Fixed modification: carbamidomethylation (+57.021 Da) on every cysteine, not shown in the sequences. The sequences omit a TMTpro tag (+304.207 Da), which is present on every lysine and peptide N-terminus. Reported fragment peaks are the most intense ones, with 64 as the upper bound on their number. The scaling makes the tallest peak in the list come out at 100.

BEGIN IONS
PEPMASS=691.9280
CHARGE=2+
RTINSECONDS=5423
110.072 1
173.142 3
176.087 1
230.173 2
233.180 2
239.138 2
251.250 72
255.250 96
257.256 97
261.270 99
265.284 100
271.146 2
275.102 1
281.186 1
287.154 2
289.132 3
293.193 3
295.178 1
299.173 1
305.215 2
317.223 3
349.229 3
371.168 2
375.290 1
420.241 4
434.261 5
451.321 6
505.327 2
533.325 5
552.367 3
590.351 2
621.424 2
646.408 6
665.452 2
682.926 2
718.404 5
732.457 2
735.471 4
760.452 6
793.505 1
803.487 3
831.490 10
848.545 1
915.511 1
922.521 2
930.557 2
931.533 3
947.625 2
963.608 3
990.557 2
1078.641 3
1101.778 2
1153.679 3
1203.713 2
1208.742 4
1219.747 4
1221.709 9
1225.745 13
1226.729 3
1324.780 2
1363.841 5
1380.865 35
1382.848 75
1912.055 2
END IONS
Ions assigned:
y1 451.321
y2 552.367
y3 665.452
y4 793.505
y6 963.608
b1 420.241
b2 533.325
b3 590.351
b4 718.404
b5 831.490
b6-NH3 915.511
a2 505.327
p-H2O^2 682.926
p 1382.848
intact tag 305.215
Interpretation: DLGQLTK
Conf.: high
Alternative assignments: -
Modified residues: only the fixed ones
Precursor mass error: -0.8 ppm
Matched intensity: 17%
Another precursor seems to contribute: EVLNAVK (2+, m/z 690.94): y3 621.424, b3 646.408, y4 735.471, b4 760.452, b6 930.557, y6 947.625

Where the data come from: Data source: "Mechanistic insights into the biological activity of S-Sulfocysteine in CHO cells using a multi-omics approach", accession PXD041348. Taxonomy: Cricetulus griseus. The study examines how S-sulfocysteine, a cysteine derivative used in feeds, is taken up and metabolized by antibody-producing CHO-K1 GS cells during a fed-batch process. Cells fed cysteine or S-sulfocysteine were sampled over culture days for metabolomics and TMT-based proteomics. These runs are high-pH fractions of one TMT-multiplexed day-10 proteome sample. Sample conditions: run type: fraction series; strain: CHO-K1 GS; material: cells; extract: tryptic peptides, high pH reversed-phase fraction; fraction: fraction 3. Digested with trypsin. The data come from timsTOF Pro.